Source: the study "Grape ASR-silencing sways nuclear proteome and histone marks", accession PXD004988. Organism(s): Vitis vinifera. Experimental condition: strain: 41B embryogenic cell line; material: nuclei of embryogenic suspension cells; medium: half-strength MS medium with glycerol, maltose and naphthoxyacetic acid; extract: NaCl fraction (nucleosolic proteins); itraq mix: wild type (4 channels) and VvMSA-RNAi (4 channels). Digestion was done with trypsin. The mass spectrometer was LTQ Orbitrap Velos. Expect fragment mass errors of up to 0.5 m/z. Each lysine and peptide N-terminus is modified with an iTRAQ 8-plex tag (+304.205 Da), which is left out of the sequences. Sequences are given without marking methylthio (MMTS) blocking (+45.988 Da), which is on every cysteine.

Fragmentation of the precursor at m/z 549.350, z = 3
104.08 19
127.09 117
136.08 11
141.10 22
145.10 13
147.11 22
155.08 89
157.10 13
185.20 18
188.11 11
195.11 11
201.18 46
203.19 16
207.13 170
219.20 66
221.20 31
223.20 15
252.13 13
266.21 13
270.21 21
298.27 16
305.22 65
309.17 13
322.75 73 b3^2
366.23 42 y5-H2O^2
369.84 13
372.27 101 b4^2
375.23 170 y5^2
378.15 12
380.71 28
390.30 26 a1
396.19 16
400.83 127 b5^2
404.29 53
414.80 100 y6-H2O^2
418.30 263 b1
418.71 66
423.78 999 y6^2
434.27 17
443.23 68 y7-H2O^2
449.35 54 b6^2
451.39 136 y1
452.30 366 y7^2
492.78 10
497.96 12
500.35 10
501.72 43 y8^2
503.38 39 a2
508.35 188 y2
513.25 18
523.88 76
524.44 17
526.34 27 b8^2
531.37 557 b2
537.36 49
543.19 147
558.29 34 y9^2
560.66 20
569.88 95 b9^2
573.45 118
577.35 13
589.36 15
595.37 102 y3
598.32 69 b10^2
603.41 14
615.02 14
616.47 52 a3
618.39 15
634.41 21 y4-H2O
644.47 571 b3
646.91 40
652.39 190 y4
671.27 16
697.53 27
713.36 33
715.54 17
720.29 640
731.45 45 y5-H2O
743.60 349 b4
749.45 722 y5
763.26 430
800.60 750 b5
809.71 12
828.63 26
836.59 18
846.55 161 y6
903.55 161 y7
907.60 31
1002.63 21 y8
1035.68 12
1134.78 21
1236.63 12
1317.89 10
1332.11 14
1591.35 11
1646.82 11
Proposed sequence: LILVGPPGSGK - 0.99
Modified residues: only the fixed ones; Calculated mass: 1645.0388 Da; Intensity explained: 69%; Cleavages seen: 10 of 10; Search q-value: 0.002; Protein: adenylate kinase (VitviT2T_001415, A0ABY9BFI1); Residues: 35-45; Species: Vitis vinifera; Residues the ladder does not order: none